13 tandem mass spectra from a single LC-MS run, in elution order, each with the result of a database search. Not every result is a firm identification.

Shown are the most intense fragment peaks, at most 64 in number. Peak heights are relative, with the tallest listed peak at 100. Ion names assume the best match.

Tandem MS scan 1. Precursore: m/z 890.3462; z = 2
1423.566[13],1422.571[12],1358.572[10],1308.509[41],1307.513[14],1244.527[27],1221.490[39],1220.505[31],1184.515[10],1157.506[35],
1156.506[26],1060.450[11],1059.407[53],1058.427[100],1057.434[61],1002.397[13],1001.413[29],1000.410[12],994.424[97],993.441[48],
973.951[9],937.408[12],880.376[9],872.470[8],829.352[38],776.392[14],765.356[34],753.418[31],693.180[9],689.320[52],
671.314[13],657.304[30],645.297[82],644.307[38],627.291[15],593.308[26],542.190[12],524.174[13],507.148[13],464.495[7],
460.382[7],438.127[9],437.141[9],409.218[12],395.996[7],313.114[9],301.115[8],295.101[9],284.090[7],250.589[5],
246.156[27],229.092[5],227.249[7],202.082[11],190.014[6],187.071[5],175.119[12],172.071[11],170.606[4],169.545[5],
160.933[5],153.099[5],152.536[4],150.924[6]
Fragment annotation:
175.119  y1
246.156  y2
409.218  y3
657.304  y5
829.352  y7
1001.413  y9
1058.427  y10
1221.490  y11
1308.509  y12
1422.571  y13
172.071  b2
229.092  b3
593.308  y5-CH4SO
765.356  y7-CH4SO
880.376  y8-CH4SO
937.408  y9-CH4SO
994.424  y10-CH4SO
1244.527  y12-CH4SO
542.190  b6-NH3
301.115  int NGE
1423.566  y13 13C
Likeliest peptide: GNGENSYGGN(deam)GDM(ox)TYAR, 90%
Calculated mass: 1778.6802 Da

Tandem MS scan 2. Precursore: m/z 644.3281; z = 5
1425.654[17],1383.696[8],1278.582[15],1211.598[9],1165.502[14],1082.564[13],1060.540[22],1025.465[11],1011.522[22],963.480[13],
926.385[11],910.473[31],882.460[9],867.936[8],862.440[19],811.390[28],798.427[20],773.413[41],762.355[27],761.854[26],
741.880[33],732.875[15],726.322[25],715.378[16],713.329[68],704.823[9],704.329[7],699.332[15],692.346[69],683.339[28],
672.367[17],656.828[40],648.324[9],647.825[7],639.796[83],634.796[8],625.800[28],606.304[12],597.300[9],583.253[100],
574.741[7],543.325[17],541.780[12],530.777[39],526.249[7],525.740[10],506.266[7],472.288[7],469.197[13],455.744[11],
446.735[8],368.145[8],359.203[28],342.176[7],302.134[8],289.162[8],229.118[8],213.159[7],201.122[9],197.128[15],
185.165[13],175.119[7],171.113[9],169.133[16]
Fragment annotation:
175.119  y1
359.203  y3
472.288  y4
543.325  y5
672.367  y6
773.413  y7
910.473  y8
455.744  y8²⁺
1011.522  y9
506.266  y9²⁺
1082.564  y10
541.780  y10²⁺
1211.598  y11
606.304  y11²⁺
656.828  y12²⁺
1383.696  y13
692.346  y13²⁺
741.880  y14²⁺
798.427  y15²⁺
469.197  b8²⁺
525.740  b9²⁺
1165.502  b10
583.253  b10²⁺
1278.582  b11
639.796  b11²⁺
1425.654  b12
713.329  b12²⁺
761.854  b13²⁺
811.390  b14²⁺
867.936  b15²⁺
342.176  y3-NH3
446.735  y8-H2O²⁺
597.300  y11-H2O²⁺
647.825  y12-H2O²⁺
683.339  y13-H2O²⁺
732.875  y14-H2O²⁺
574.741  b10-NH3²⁺
704.329  b12-H2O²⁺
704.823  b12-NH3²⁺
169.133  int PV-CO
171.113  int VA
185.165  int VL-CO
197.128  int PV
201.122  int ID-CO
213.159  int VL
229.118  int ID
302.134  int ATE
648.324  y12-H2O²⁺ 13C
762.355  b13²⁺ 13C
Likeliest peptide: NFHEGSHQIDIFPVLVATEATHTEALPSR isolated at M+1, 99%
Calculated mass: 3215.6000 Da

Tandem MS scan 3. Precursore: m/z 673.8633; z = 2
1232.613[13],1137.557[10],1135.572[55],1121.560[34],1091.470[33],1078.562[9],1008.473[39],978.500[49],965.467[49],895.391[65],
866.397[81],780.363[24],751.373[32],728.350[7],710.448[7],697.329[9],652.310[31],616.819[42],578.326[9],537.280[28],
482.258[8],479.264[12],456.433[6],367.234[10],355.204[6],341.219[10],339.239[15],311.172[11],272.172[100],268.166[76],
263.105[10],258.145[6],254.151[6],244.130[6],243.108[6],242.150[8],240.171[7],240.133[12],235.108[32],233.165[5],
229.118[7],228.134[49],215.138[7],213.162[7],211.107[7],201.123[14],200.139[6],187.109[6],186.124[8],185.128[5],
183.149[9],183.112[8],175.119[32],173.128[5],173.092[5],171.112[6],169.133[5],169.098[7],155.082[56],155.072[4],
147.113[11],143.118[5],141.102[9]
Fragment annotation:
175.119  y1
537.280  y4
652.310  y5
751.373  y6
866.397  y7
965.467  y8
1078.562  y9
1135.572  y10
1232.613  y11
616.819  y11²⁺
268.166  b3
183.149  a2
240.171  a3
367.234  int PGLV
482.258  int PGLVD
Likeliest peptide: IPGLVDVDTNFR isolated at M+1, 99%
Calculated mass: 1344.7038 Da

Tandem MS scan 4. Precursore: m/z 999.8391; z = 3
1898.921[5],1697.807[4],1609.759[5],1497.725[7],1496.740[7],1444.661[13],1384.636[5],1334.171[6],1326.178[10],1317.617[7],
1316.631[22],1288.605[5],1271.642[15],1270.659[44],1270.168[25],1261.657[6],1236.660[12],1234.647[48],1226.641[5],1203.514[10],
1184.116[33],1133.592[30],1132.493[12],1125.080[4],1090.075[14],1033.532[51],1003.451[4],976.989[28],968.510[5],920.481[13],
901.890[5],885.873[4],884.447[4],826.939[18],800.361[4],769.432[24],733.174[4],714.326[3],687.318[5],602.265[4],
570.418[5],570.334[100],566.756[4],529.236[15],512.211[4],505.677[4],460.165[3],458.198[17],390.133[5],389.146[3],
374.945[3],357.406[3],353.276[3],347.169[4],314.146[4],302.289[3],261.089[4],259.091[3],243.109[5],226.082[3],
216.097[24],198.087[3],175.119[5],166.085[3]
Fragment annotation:
175.119  y1
570.334  y5
769.432  y14²⁺
826.939  y15²⁺
884.447  y16²⁺
976.989  y18²⁺
1033.532  y19²⁺
1090.075  y20²⁺
1133.592  y21²⁺
1184.116  y22²⁺
1234.647  y23²⁺
1270.168  y24²⁺
216.097  b2
458.198  b4
529.236  b5
1236.660  y11-NH3
1125.080  y21-NH3²⁺
1261.657  y24-NH3²⁺
198.087  b2-H2O
512.211  b5-NH3
800.361  b8-H2O
243.109  int NQ
314.146  int NQA
1270.659  y24²⁺ 13C
Likeliest peptide: NTNQATTSILNADDNAVVELARDPAVQR isolated at M+1, 99%
Calculated mass: 2995.4959 Da

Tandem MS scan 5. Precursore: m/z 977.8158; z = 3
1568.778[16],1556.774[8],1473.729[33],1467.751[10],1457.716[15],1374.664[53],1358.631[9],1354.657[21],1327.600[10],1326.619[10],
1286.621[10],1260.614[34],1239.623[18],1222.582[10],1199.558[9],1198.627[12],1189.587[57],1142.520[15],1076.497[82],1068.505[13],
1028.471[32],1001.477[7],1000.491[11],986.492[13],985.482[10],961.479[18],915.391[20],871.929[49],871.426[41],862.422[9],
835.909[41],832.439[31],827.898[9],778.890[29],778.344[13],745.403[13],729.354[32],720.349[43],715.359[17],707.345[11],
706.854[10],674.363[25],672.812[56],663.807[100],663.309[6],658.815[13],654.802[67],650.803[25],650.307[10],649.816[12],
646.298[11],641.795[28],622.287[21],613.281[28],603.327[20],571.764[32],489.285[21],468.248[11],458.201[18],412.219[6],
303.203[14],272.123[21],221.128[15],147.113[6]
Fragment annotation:
147.113  y1
303.203  y3
489.285  y4
603.327  y5
674.363  y6
745.403  y7
832.439  y8
961.479  y9
1076.497  y10
1189.587  y11
1260.614  y12
1374.664  y13
1473.729  y14
663.309  b5
778.344  b6
915.391  b7
458.201  b7²⁺
1028.471  b8
1142.520  b9
571.764  b9²⁺
622.287  b10²⁺
672.812  b11²⁺
1457.716  b12
729.354  b12²⁺
1556.774  b13
778.890  b13²⁺
835.909  b14²⁺
871.426  b15²⁺
985.482  b17²⁺
613.281  b10-H2O²⁺
1326.619  b11-H2O
1327.600  b11-NH3
663.807  b11-H2O²⁺
720.349  b12-H2O²⁺
862.422  b15-H2O²⁺
221.128  a2
871.929  b15²⁺ 13C
Likeliest peptide: TFEERDHINTTIVNAIDESAANWGVK isolated at M+1, 99%
Calculated mass: 2929.4206 Da

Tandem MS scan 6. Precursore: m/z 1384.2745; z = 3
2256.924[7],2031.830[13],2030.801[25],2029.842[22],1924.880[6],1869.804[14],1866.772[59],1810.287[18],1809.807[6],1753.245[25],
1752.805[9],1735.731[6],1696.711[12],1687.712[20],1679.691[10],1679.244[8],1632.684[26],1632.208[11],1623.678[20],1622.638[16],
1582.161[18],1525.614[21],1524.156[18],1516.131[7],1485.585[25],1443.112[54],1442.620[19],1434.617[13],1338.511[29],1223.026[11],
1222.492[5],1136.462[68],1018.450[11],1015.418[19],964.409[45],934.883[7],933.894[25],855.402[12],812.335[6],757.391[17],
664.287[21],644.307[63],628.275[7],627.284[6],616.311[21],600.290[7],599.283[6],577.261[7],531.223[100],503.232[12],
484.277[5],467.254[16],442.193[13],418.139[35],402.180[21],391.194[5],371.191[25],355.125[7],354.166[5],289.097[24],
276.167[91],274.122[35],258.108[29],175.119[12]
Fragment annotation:
175.119  y1
276.167  y2
391.194  y3
577.261  y5
664.287  y6
964.409  y8
1136.462  y10
1338.511  y12
1485.585  y13
1622.638  y14
1866.772  y16
933.894  y16²⁺
2029.842  y17
1015.418  y17²⁺
2256.924  y19
1443.112  y24²⁺
1582.161  y26²⁺
1632.684  y27²⁺
1696.711  y28²⁺
1753.245  y29²⁺
1809.807  y30²⁺
274.122  b2
402.180  b3
531.223  b4
644.307  b5
757.391  b6
1434.617  y24-NH3²⁺
1516.131  y25-NH3²⁺
1623.678  y27-H2O²⁺
1687.712  y28-H2O²⁺
627.284  b5-NH3
503.232  a4
616.311  a5
258.108  int QE
289.097  int C(cam)Q
371.191  int QEI
418.139  int C(cam)QE
484.277  int QEII
Likeliest peptide: LC(cam)QEIIQTDYPTN(deam)EWNIYPFHFSDGDNWSGEDTR isolated at M+2, 60% or LC(cam)QEIIQTDYPTNEWN(deam)IYPFHFSDGDNWSGEDTR isolated at M+2, 30%

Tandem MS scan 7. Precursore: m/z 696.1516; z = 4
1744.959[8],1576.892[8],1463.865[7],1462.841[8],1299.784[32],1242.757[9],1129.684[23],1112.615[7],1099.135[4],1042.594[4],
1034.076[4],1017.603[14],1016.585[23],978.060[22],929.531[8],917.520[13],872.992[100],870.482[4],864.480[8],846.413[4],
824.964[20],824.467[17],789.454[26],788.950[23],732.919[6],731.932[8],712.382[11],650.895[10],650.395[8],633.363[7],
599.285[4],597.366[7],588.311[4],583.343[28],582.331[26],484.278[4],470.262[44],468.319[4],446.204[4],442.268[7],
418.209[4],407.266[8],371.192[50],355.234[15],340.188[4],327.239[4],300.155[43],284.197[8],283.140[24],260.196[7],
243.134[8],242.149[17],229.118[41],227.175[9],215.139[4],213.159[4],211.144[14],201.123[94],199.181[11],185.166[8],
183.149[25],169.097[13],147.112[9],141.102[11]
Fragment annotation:
147.112  y1
260.196  y2
407.266  y3
633.363  y5
789.454  y6
917.520  y7
1016.585  y8
1129.684  y9
1242.757  y10
1299.784  y11
650.395  y11²⁺
1462.841  y12
731.932  y12²⁺
1576.892  y13
788.950  y13²⁺
824.467  y14²⁺
1744.959  y15
872.992  y15²⁺
582.331  y15³⁺
929.531  y16²⁺
978.060  y17²⁺
1042.594  y18²⁺
1099.135  y19²⁺
229.118  b2
300.155  b3
371.192  b4
470.262  b5
583.343  b6
864.480  y15-NH3²⁺
1034.076  y18-NH3²⁺
1017.603  b10-H2O
201.123  a2
442.268  a5
141.102  int PA-CO
169.097  int PA
183.149  int PL-CO
185.166  int VI-CO
199.181  int II-CO
211.144  int PL
213.159  int VI
215.139  int IE-CO
227.175  int II
242.149  int AAV
243.134  int IE
283.140  int PAN
284.197  int AVI
340.188  int IEP
355.234  int IAAV
446.204  int PANY
650.895  y11²⁺ 13C
824.964  y14²⁺ 13C
Likeliest peptide: DIAAVIIEPLPANYGLLVQRPEFLK isolated at M+2, 99%
Calculated mass: 2778.5684 Da

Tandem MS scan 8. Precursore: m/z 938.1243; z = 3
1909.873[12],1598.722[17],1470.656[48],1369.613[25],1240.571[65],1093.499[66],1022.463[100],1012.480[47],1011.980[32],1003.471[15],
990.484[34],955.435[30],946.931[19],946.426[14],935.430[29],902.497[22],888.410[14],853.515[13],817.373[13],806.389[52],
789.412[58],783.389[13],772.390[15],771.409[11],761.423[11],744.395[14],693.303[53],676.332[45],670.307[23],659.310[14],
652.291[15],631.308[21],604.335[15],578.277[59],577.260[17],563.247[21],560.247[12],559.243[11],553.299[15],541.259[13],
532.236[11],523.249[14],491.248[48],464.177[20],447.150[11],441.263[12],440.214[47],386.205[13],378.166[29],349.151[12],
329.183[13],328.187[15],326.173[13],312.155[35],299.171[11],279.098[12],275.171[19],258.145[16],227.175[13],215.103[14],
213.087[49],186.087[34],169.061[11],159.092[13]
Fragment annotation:
275.171  y2
491.248  y4
578.277  y5
693.303  y6
806.389  y7
935.430  y8
1022.463  y9
1093.499  y10
1240.571  y11
1369.613  y12
1470.656  y13
1598.722  y14
1909.873  y17
955.435  y17²⁺
1011.980  y18²⁺
186.087  b2
349.151  b3
464.177  b4
563.247  b5
676.332  b6
789.412  b7
902.497  b8
258.145  y2-NH3
386.205  y3-H2O
946.426  y17-H2O²⁺
946.931  y17-NH3²⁺
1003.471  y18-NH3²⁺
169.061  b2-NH3
447.150  b4-NH3
659.310  b6-NH3
771.409  b7-H2O
772.390  b7-NH3
761.423  a7
213.087  int PD
215.103  int DV
227.175  int LI
279.098  int YD
312.155  int PDV
326.173  int LPD
328.187  int DVL
329.183  int VQT
378.166  int YDV
440.214  int PDVQ
541.259  int PDVQT
670.307  int PDVQTE
1012.480  y18²⁺ 13C
Likeliest peptide: GQYDVLILPDVQTEFASELDSSEQK isolated at M+1, 99%
Calculated mass: 2810.3498 Da

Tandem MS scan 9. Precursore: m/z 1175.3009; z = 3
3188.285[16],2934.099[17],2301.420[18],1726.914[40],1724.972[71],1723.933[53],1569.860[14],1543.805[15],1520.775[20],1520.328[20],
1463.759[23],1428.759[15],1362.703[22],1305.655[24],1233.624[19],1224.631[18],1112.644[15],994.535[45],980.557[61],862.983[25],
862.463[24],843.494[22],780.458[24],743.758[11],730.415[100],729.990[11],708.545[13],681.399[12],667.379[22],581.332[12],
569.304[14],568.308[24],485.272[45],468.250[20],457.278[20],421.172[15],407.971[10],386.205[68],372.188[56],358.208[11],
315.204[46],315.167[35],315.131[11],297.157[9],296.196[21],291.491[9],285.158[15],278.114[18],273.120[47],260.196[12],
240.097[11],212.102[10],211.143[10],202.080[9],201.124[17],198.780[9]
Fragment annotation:
260.196  y2
730.415  y6
843.494  y7
980.557  y8
1723.933  y14
862.463  y14²⁺
1305.655  y22²⁺
201.124  b2
315.167  b3
386.205  b4
485.272  b5
297.157  b3-H2O
468.250  b5-NH3
581.332  b6-NH3
681.399  b7-H2O
780.458  b8-H2O
358.208  a4
457.278  a5
273.120  int SNA
315.131  int QGE
372.188  int SNAV
421.172  int YEQ
Likeliest peptide: ISNAVLTVLEQQGEDLSPLYEQIHLPMELLK isolated at M+3, 90%
Calculated mass: 3519.8535 Da

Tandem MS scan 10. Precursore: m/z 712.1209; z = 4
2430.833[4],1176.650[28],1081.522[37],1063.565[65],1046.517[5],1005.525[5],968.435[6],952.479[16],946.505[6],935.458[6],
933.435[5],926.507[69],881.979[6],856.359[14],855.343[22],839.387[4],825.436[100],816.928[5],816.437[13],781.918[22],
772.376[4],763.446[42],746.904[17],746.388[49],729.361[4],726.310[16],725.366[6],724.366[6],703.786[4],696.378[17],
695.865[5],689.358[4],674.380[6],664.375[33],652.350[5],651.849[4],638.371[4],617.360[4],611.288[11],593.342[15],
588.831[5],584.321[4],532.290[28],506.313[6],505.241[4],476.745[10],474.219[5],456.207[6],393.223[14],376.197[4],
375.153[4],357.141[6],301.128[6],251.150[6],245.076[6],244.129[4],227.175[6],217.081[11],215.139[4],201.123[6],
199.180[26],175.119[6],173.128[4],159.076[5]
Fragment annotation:
175.119  y1
393.223  y3
506.313  y4
593.342  y5
664.375  y6
763.446  y7
926.507  y8
1063.565  y9
532.290  y9²⁺
1176.650  y10
588.831  y10²⁺
638.371  y11²⁺
695.865  y12²⁺
746.388  y13²⁺
781.918  y14²⁺
825.436  y15²⁺
881.979  y16²⁺
946.505  y17²⁺
227.175  b2
617.360  b5
674.380  b6
952.479  b8
476.745  b8²⁺
1081.522  b9
376.197  y3-NH3
816.437  y15-H2O²⁺
816.928  y15-NH3²⁺
935.458  b8-NH3
199.180  a2
159.076  int SA
173.128  int IS-CO
201.123  int IS
217.081  int TD
244.129  int KD
245.076  int DE
251.150  int LH
301.128  int HY
375.153  int SATD
Likeliest peptide: LIKDFGYDEISATDVLHYVASIFAR isolated at M+2, 99%
Calculated mass: 2842.4541 Da

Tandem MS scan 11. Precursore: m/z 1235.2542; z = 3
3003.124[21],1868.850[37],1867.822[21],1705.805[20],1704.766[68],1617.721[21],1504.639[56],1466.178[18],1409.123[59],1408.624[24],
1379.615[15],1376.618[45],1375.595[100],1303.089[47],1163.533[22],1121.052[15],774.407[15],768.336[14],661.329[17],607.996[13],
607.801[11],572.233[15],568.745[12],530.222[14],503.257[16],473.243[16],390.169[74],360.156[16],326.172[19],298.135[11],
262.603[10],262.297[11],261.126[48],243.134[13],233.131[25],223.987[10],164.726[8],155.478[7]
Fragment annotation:
1163.533  y8
1375.595  y10
1504.639  y11
1617.721  y12
1704.766  y13
1867.822  y14
1408.624  y22²⁺
261.126  b2
390.169  b3
503.257  b4
661.329  b6
774.407  b7
326.172  b3-CH4SO
1705.805  b28-NH3²⁺
233.131  a2
243.134  int LE
360.156  int DPF
572.233  int PDPFD
1409.123  y22²⁺ 13C
Likeliest peptide: M(ox)LELSAILPDPFDLTYYSIEPDFYHNYYTR isolated at M+1, 90%
Calculated mass: 3701.7276 Da

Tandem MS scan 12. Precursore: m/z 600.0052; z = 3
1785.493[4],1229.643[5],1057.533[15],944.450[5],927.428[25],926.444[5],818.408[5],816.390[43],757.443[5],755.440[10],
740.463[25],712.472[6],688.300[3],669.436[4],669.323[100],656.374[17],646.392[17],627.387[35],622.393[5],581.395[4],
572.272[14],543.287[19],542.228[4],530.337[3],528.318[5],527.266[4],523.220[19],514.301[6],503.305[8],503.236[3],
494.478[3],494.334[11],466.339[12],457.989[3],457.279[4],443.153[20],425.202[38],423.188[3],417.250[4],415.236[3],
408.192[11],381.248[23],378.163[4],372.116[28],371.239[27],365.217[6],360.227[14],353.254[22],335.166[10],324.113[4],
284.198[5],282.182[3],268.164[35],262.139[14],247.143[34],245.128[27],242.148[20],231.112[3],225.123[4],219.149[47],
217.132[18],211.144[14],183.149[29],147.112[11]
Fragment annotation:
147.112  y1
262.139  y2
425.202  y3
572.272  y4
669.323  y5
335.166  y5²⁺
816.390  y6
944.450  y7
1057.533  y8
247.143  b2
360.227  b3
457.279  b4
627.387  b6
740.463  b7
926.444  y7-H2O
927.428  y7-NH3
219.149  a2
712.472  a7
183.149  int LP-CO
211.144  int LP
217.132  int FP-CO
242.148  int LQ
245.128  int FP
268.164  int PIG
284.198  int IGI
381.248  int LPIG
408.192  int PFY
494.334  int PIGIL
523.220  int PFYD
622.393  int PIGILQ
Likeliest peptide: FVLPIGILQFPFYDK isolated at M+1, 99%
Calculated mass: 1795.9913 Da

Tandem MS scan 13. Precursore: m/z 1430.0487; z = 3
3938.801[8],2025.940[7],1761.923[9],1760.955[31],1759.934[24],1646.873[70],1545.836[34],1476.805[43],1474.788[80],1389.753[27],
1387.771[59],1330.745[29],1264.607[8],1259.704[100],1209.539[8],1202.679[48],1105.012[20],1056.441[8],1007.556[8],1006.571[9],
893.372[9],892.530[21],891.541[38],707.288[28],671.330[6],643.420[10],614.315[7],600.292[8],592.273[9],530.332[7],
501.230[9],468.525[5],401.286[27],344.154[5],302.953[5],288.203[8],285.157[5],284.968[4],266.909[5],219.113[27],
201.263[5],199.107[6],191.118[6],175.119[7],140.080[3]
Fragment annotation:
175.119  y1
288.203  y2
401.286  y3
530.332  y4
643.420  y5
891.541  y7
1006.571  y8
1202.679  y10
1259.704  y11
1330.745  y12
1387.771  y13
1474.788  y14
1545.836  y15
1646.873  y16
1759.934  y17
219.113  b2
1209.539  b11
2025.940  b18
191.118  a2
199.107  int PT
285.157  int GNL
707.288  int PTYTED
Likeliest peptide: AFVPTYTEDANYQNQLAVTDGNLITASGAGPVDFTLELLR isolated at M+3, 50% or AFVPTYTEDANYQNQLAVTDGN(deam)LITASGAGPVDFTLELLR isolated at M+2, 15% or AFVPTYTEDANYQN(deam)QLAVTDGNLITASGAGPVDFTLELLR isolated at M+2, 15%
The extra dalton could be deamidation or an isotope peak.

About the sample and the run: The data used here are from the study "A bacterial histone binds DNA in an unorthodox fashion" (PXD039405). Proteins were cut into peptides with trypsin. Fragmentation = HCD.